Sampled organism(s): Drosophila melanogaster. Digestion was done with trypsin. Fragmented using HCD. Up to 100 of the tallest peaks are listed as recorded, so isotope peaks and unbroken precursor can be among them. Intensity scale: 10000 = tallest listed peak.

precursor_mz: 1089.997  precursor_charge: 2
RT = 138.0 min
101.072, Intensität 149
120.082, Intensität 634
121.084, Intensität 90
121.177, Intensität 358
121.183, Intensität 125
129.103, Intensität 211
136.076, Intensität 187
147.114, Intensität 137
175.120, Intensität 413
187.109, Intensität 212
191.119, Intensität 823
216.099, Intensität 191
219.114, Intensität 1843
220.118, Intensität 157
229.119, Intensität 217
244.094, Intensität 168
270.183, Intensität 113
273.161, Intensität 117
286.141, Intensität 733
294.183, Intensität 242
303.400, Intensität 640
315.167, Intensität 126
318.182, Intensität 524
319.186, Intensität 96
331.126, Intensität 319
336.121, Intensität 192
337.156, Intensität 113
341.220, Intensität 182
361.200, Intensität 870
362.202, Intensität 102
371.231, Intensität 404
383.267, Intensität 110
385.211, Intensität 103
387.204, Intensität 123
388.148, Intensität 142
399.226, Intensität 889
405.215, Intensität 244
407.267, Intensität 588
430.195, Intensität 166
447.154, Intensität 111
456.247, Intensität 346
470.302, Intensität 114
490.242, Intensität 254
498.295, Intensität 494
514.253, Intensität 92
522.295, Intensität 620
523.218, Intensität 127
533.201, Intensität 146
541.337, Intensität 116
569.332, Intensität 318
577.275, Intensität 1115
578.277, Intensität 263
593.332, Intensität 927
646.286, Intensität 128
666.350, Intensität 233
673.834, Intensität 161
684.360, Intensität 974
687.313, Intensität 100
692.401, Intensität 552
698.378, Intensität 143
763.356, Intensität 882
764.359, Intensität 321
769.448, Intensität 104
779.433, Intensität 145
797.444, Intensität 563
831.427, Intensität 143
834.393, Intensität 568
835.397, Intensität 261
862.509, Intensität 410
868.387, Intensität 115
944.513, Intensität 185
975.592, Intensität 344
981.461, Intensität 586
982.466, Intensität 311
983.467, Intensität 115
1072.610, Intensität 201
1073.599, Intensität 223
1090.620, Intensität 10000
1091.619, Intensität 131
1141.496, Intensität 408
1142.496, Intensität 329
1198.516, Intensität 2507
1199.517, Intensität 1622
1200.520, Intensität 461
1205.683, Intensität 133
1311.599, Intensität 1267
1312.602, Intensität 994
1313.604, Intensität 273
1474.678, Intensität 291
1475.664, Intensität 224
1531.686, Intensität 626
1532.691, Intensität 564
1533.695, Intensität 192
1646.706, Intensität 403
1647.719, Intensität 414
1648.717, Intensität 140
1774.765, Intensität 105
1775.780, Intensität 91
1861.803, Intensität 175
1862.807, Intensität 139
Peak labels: 1198.516 (b11), 219.114 (b2), 1199.517 (b11 iso1), 1311.599 (y10), 577.275 (y4), 1312.602 (y10 iso1), 763.356 (y5), 361.200 (y2), 191.119 (a2), 120.082 (immonium F), 1531.686 (y12), 834.393 (y6), 1532.691 (y12 iso1), 318.182 (b3), 1200.520 (b11 iso2), 1647.719 (y13 iso1), 175.120 (y1), 1141.496 (y8), 1646.706 (y13), 1142.496 (y8 iso1), 764.359 (y5 iso1), 331.126 (int SQD), 1313.604 (y10 iso2), 578.277 (y4 iso1), 835.397 (y6 iso1), 490.242 (y3), 405.215 (b4), 187.109 (int VS), 336.121 (int DGY), 1533.695 (y12 iso2), 216.099 (int SQ), 136.076 (immonium Y), 1861.803 (y15), 244.094 (int QD), 430.195 (int VSQD), 220.118 (b2 iso1), 101.072 (immonium Q), 388.148 (int SQDG), 1648.717 (y13 iso2), 1862.807 (y15 iso1), 315.167 (int VSQ), 387.204 (b4-H2O), 868.387 (b8), 1774.765 (y14), 362.202 (y2 iso1), 687.313 (b7-H2O), 319.186 (b3 iso1), 1775.780 (y14 iso1), 121.084 (immonium F iso1)
Peptide candidates:
#1 AFVSQDGYLGC[Carbamidomethyl]FAWSEWR, 99%
Elemental formula: C101H135N25O28S; Calculated mass: 2177.9629 Da; Share of listed intensity explained: 47%; Bonds covered: 14 of 17; Taxon: Drosophila melanogaster; Observed mass: 2177.979 Da; Residues whose order the peaks leave open: A1-F2, G7-Y8, L9-G10